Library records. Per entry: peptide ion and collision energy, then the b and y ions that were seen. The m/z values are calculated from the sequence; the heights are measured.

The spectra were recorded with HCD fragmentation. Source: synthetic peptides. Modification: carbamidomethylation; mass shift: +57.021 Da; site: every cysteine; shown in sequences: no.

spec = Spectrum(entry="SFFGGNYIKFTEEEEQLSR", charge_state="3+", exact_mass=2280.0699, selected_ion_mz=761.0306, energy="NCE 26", masses=[175.119, 235.108, 262.151, 375.235, 382.176, 439.198, 503.294, 560.759, 631.814, 632.336, 634.294, 698.341, 754.883, 761.379, 773.325, 836.415, 886.409, 890.421, 893.436, 921.947, 950.458, 1010.470, 1014.504, 1019.464, 1023.992, 1120.512, 1161.573, 1267.580, 1395.675], heights=[30, 440, 90, 60, 70, 20, 80, 10, 20, 130, 20, 100, 70, 440, 20, 70, 20, 140, 60, 150, 749, 10, 10, 100, 999, 80, 10, 80, 30], annotation=["y1", "b2", "y2", "y3", "b3", "b4", "y4", "y9^2+", "b11^2+", "y5", "y10^2+", "y11^2+", "y12^2+", "y6", "b7", "y13^2+", "b8", "y7", "y14^2+", "y15^2+", "y16^2+", "b17^2+", "b9", "y8", "y17^2+", "y9", "b10", "y10", "y11"])

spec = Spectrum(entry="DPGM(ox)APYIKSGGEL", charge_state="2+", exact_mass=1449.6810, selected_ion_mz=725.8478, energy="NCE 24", masses=[132.102, 213.087, 261.145, 270.108, 318.166, 375.187, 417.144, 462.219, 482.261, 488.181, 517.779, 567.268, 585.234, 590.314, 591.297, 595.779, 619.808, 660.300, 668.334, 703.398, 748.297, 861.381, 866.462, 963.515, 989.476, 1034.552, 1076.508, 1133.530, 1181.587, 1190.551, 1238.609], heights=[30, 80, 20, 120, 10, 20, 519, 70, 50, 909, 30, 10, 20, 320, 70, 20, 80, 310, 280, 100, 60, 220, 50, 999, 40, 380, 20, 20, 30, 20, 50], annotation=["y1", "b2", "y2", "b3", "y3", "y4", "b4", "y5", "y9^2+", "b5", "y10^2+", "b11^2+", "b6", "y6", "y11^2+", "b12^2+", "y12^2+", "b13^2+", "y13^2+", "y7", "b7", "b8", "y8", "y9", "b9", "y10", "b10", "b11", "y11", "b12", "y12"])

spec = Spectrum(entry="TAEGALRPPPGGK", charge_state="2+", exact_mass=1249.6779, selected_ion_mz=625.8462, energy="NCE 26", masses=[147.113, 173.092, 302.135, 358.208, 430.193, 455.261, 475.283, 539.804, 552.314, 575.322, 699.378, 708.415, 821.499, 949.558, 1078.600, 1104.580], heights=[80, 260, 60, 90, 70, 110, 110, 579, 869, 160, 999, 130, 190, 300, 310, 60], annotation=["y1", "b2", "b3", "y4", "b5", "y5", "y10^2+", "y11^2+", "y6", "y12^2+", "b7", "y7", "y8", "y10", "y11", "b12"])

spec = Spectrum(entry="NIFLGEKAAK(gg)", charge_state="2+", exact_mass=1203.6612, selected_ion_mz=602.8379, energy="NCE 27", masses=[228.134, 261.156, 332.193, 375.203, 403.230, 415.740, 488.287, 489.274, 531.325, 545.308, 545.816, 660.367, 674.351, 717.389, 830.473, 873.483, 944.520, 977.541, 1090.625], heights=[559, 210, 60, 470, 50, 10, 60, 120, 70, 10, 110, 90, 10, 869, 529, 40, 90, 999, 10], annotation=["b2", "y1", "y2", "b3", "y3", "y7^2+", "b4", "y8^2+", "y4", "b5", "y9^2+", "y5", "b6", "y6", "y7", "b8", "b9", "y8", "y9"])

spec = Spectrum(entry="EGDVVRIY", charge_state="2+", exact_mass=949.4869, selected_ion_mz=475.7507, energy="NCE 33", masses=[182.081, 187.071, 295.165, 302.098, 401.167, 451.266, 550.335, 649.403, 656.336, 764.430, 769.420, 821.452], heights=[290, 30, 60, 50, 10, 490, 999, 250, 40, 170, 20, 120], annotation=["y1", "b2", "y2", "b3", "b4", "y3", "y4", "y5", "b6", "y6", "b7", "y7"])

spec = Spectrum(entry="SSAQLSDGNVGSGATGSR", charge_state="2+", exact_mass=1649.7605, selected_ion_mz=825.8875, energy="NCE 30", masses=[175.071, 175.119, 246.108, 262.151, 319.172, 374.167, 420.220, 487.251, 491.257, 539.250, 548.279, 574.283, 635.311, 639.308, 689.310, 692.332, 703.337, 746.332, 791.401, 860.374, 905.444, 959.443, 962.465, 1077.492, 1164.524, 1277.608, 1405.667], heights=[100, 50, 70, 30, 120, 360, 130, 180, 40, 20, 150, 40, 130, 20, 30, 729, 30, 10, 210, 20, 100, 70, 410, 370, 999, 390, 30], annotation=["b2", "y1", "b3", "y2", "y3", "b4", "y4", "b5", "y5", "y12^2+", "y6", "b6", "y7", "y14^2+", "b7", "y8", "y15^2+", "b8", "y9", "b9", "y10", "b10", "y11", "y12", "y13", "y14", "y15"])

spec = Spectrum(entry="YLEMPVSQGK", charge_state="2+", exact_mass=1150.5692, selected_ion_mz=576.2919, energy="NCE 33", masses=[147.113, 204.134, 277.155, 308.177, 332.193, 373.697, 406.197, 419.225, 518.293, 537.238, 615.346, 746.387, 875.429, 988.513], heights=[40, 70, 549, 90, 70, 20, 360, 310, 50, 10, 999, 350, 549, 90], annotation=["y1", "y2", "b2", "y6^2+", "y3", "y7^2+", "b3", "y4", "y5", "b4", "y6", "y7", "y8", "y9"])

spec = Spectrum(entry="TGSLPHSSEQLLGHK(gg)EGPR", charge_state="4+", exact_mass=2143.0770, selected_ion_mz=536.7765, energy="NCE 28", masses=[159.076, 246.108, 329.193, 419.220, 447.731, 458.236, 504.273, 517.934, 560.815, 563.620, 569.280, 595.971, 624.844, 633.666, 662.677, 681.684, 700.374, 732.881, 776.397, 837.433, 844.927, 893.453, 894.454], heights=[160, 40, 20, 50, 70, 20, 130, 20, 70, 90, 20, 879, 40, 140, 679, 999, 50, 50, 210, 30, 60, 230, 60], annotation=["b2", "b3", "y3", "y6^2+", "y7^2+", "y4", "y8^2+", "y13^3+", "y9^2+", "y14^3+", "b11^2+", "y15^3+", "y10^2+", "y16^3+", "y17^3+", "y18^3+", "y5", "y12^2+", "y13^2+", "y6", "y14^2+", "y15^2+", "y7"])

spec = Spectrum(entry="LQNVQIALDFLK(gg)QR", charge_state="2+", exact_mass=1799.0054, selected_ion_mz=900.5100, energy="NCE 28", masses=[175.119, 242.150, 303.178, 356.193, 455.261, 545.315, 583.320, 658.399, 673.383, 696.404, 722.917, 767.441, 779.939, 805.468, 843.968, 880.525, 920.495, 995.552, 1033.579, 1104.616, 1142.620, 1217.700, 1255.704, 1345.759, 1444.827, 1497.842, 1558.870], heights=[50, 280, 110, 370, 330, 170, 160, 100, 30, 170, 30, 80, 120, 220, 60, 60, 380, 30, 410, 999, 20, 529, 20, 619, 130, 20, 160], annotation=["y1", "b2", "y2", "b3", "b4", "y3", "b5", "y4", "y10^2+", "b6", "y11^2+", "b7", "y12^2+", "y5", "y13^2+", "b8", "y6", "b9", "y7", "y8", "b10", "y9", "b11", "y10", "y11", "b12", "y12"])

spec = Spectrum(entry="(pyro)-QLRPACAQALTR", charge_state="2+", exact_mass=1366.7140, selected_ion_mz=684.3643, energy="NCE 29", masses=[175.119, 225.123, 276.167, 355.176, 381.224, 389.251, 390.695, 410.211, 454.724, 460.288, 490.243, 494.256, 546.785, 549.314, 572.306, 588.346, 597.308, 659.383, 709.345, 780.382, 819.414, 908.441, 979.478, 987.504, 1092.562, 1193.609], heights=[879, 140, 170, 40, 999, 120, 80, 30, 150, 150, 260, 959, 50, 70, 90, 120, 120, 290, 140, 100, 220, 210, 320, 829, 220, 260], annotation=["y1", "b2", "y2", "b6^2+", "b3", "y3", "b7^2+", "y7^2+", "b8^2+", "y4", "b9^2+", "y9^2+", "b10^2+", "b5", "y10^2+", "y5", "b11^2+", "y6", "b6", "b7", "y7", "b8", "b9", "y9", "b10", "b11"])

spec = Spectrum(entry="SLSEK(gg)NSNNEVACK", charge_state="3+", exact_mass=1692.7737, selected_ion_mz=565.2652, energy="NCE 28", masses=[147.113, 201.123, 288.155, 307.143, 378.181, 461.208, 477.249, 606.292, 639.299, 659.336, 703.820, 720.334, 747.336, 774.341, 834.377, 921.409, 1035.452], heights=[100, 400, 50, 170, 430, 50, 380, 170, 310, 40, 80, 310, 999, 30, 100, 160, 180], annotation=["y1", "b2", "b3", "y2", "y3", "y8^2+", "y4", "y5", "y10^2+", "b5", "y11^2+", "y6", "y12^2+", "b13^2+", "y7", "y8", "y9"])

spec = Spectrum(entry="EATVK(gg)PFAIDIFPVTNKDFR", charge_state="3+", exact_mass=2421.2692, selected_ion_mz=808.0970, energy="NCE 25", masses=[175.119, 201.087, 302.135, 322.187, 401.203, 488.764, 562.298, 593.809, 618.840, 643.341, 650.351, 676.354, 679.352, 732.896, 768.414, 780.400, 841.949, 879.468, 890.475, 958.499, 976.521, 1011.544, 1051.052, 1061.078, 1111.602, 1123.589, 1124.586, 1186.610, 1236.674, 1299.694, 1351.700, 1446.763], heights=[20, 20, 70, 230, 50, 190, 120, 40, 20, 200, 30, 30, 20, 20, 30, 40, 40, 30, 999, 30, 470, 380, 70, 60, 30, 100, 50, 60, 40, 30, 40, 40], annotation=["y1", "b2", "b3", "y2", "b4", "y8^2+", "y9^2+", "b10^2+", "y10^2+", "b5", "b11^2+", "y11^2+", "y5", "y12^2+", "y13^2+", "y6", "y14^2+", "y7", "y15^2+", "b8", "y8", "y16^2+", "b18^2+", "y17^2+", "y18^2+", "y9", "b19^2+", "b10", "y10", "b11", "y11", "b12"])

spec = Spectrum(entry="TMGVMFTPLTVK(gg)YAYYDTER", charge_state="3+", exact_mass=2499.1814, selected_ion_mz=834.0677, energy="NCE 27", masses=[175.119, 233.095, 290.117, 304.162, 389.185, 405.209, 520.226, 661.804, 667.294, 683.299, 711.338, 761.862, 846.363, 866.931, 990.984, 1048.497, 1056.509, 1080.463, 1106.043, 1134.554, 1322.601, 1421.670, 1522.717, 1732.854], heights=[50, 310, 500, 40, 260, 80, 190, 130, 40, 160, 40, 80, 310, 999, 270, 60, 500, 490, 50, 350, 260, 80, 160, 140], annotation=["y1", "b2", "b3", "y2", "b4", "y3", "b5", "y9^2+", "b6", "y5", "y10^2+", "y11^2+", "y6", "y13^2+", "b16^2+", "b17^2+", "y16^2+", "y8", "y17^2+", "y18^2+", "y9", "y10", "y11", "y13"])